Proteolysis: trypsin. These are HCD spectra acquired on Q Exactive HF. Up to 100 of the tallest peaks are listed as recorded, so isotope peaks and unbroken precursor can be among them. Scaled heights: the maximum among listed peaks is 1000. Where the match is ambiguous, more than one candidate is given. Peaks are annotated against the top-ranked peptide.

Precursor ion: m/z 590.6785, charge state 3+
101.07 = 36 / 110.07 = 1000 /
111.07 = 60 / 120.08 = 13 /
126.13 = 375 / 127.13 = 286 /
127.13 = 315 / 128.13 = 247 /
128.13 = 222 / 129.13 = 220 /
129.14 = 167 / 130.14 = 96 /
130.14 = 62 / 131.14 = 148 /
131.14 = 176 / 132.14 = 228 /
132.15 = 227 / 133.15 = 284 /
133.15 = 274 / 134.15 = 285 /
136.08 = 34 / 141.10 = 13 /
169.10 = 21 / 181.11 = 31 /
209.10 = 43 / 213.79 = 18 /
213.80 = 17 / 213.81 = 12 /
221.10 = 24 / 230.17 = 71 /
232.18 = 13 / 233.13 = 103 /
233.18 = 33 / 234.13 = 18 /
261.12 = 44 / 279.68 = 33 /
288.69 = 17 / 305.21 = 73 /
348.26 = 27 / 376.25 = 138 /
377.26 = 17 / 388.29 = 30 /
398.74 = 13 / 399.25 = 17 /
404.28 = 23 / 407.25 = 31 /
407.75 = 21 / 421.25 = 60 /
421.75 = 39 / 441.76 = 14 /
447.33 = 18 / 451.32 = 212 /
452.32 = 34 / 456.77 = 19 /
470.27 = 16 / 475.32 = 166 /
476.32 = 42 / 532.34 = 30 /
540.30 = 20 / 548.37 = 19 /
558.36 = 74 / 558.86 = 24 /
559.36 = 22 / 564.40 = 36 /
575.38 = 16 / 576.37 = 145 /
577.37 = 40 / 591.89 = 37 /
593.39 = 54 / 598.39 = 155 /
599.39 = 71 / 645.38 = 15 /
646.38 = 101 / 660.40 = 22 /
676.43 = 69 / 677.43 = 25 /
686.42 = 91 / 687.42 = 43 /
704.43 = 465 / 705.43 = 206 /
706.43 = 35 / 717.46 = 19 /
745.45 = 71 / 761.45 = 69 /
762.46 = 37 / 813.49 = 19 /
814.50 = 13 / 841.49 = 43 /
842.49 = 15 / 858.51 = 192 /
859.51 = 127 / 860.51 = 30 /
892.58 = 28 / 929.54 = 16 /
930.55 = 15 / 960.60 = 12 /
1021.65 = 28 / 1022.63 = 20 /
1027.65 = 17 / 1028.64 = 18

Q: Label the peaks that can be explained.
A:
101.07: imm. Q
110.07: imm. H
111.07: imm. H isotope
120.08: imm. F
126.13: reporter
127.13: reporter
127.13: reporter
128.13: reporter
128.13: reporter
129.13: reporter
129.14: reporter
130.14: reporter
130.14: reporter
131.14: reporter
131.14: reporter
132.14: reporter
132.15: reporter
133.15: reporter
133.15: reporter
134.15: reporter
136.08: imm. Y
141.10: internal AP-CO
169.10: internal AP
181.11: internal HA-CO
209.10: internal HA
233.13: internal PY-CO
234.13: internal PY-CO isotope
261.12: internal PY
305.21: intact tag
348.26: a1
376.25: b1
377.26: b1 isotope
421.25: b5++
421.75: b5++ isotope
447.33: a2
451.32: y1
452.32: y1 isotope
456.77: b6++
475.32: b2
476.32: b2 isotope
548.37: a3
558.36: b3-H2O
559.36: b3-H2O isotope
576.37: b3
577.37: b3 isotope
598.39: y2
599.39: y2 isotope
676.43: a4
677.43: a4 isotope
686.42: b4-H2O
687.42: b4-H2O isotope
704.43: b4
705.43: b4 isotope
706.43: b4 2nd isotope
761.45: y3
762.46: y3 isotope
813.49: a5
814.50: a5 isotope
841.49: b5
842.49: b5 isotope
858.51: y4
859.51: y4 isotope
860.51: y4 2nd isotope
929.54: y5
930.55: y5 isotope

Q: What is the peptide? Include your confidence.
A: (+304.21)-AVTQHAPYFK(+304.21) (near certain)

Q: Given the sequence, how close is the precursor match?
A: Computed m/z 590.6780, giving +0.9 ppm error.

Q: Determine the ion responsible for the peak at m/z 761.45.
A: The ion y3 gives the peak at m/z 761.45; it corresponds to the last 3 residues (YFK), charge 1+.

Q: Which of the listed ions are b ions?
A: b1, b2, b3, b4, b5 and b6.